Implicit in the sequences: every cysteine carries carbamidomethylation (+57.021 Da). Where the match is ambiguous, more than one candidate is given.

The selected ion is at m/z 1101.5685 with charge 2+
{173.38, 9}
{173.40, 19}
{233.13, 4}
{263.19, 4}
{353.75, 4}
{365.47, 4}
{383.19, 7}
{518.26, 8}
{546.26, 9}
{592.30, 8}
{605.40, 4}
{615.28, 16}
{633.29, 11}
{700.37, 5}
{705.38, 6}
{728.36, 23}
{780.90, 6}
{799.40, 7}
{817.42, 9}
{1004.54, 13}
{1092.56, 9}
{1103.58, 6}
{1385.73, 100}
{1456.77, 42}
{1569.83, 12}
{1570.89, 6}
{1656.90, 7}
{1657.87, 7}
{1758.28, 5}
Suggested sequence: (fo)-LSGPYSLAPNAVAEVIDTQTK [doubtful, 35%]
Measured neutral mass: 2201.122 Da
Fragment matches: y(5) (592.30); y(6) (705.38); y(9) (1004.54); y(10) (1103.58); y(13) (1385.73); y(14) (1456.77); y(15) (1569.83); y(16) (1656.90); b(4) (383.19); b(5) (546.26); b(6) (633.29); b(8) (817.42); b(6)-H2O (615.28); b(7)-H2O (728.36); b(8)-H2O (799.40); a(5) (518.26); prec-H2O 2+ (1092.56)

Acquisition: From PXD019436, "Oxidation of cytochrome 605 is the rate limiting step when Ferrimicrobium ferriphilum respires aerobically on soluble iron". The specimen is from Ferrimicrobium acidiphilum DSM 19497. Recorded for this sample: run type: fraction series; strain: DSM 19497; material: cells; fraction: basic reverse phase fraction 11. For digestion, trypsin was used. The mass spectrometer used was Orbitrap Fusion, with HCD as the fragmentation method.